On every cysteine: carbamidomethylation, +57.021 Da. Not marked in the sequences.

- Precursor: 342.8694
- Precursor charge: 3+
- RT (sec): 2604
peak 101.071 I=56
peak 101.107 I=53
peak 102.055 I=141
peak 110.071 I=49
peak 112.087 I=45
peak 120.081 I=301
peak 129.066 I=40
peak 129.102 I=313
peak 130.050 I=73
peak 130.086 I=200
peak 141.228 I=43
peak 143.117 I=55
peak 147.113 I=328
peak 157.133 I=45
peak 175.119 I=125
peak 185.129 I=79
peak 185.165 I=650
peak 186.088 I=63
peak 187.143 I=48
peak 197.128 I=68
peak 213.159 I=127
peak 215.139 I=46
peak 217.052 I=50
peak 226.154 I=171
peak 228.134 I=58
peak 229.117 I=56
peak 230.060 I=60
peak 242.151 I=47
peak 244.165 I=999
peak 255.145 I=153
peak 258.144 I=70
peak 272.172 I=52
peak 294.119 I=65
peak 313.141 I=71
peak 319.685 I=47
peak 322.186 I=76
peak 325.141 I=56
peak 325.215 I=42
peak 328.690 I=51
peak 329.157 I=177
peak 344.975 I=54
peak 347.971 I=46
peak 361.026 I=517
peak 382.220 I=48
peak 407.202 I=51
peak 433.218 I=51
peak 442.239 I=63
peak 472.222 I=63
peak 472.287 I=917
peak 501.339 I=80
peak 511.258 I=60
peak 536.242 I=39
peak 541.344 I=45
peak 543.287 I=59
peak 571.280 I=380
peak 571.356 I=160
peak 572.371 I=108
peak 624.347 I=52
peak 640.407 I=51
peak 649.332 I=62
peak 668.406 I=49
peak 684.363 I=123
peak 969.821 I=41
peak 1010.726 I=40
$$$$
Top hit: DGRLEIVPK (0.99)
Modifications: none
Molecular formula: C45H79N13O14
Monoisotopic mass: 1025.5869 Da
Intensity explained: 36%
Bonds covered: 6 of 8
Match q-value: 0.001
Protein's organism: Marchantia polymorpha
Order not shown by the fragments: D1-R3
Matched peaks: y1 (147.113), y2 (244.165), b3 (329.157), b4 (442.239), b5 (571.280), b6 (684.363), y1-H2O (129.102), y1-NH3 (130.086), y2-H2O (226.154), a5 (543.287), immonium K (101.107), immonium E (102.055), immonium R-NH3 (112.087)

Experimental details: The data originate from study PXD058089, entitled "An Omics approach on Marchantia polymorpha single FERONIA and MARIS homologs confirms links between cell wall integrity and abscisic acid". The analysed material came from Marchantia polymorpha. Conditions of this sample: run type: fraction series; material: thallus with rhizoids; pooled conditions: Tak-1, Tak-2, Mpfer-1, Mpmri-1; extract: strong cation exchange fractionation; fraction: SCX fraction 7. The proteins underwent trypsin digestion. Instrument: Q Exactive Plus (fragmentation by HCD).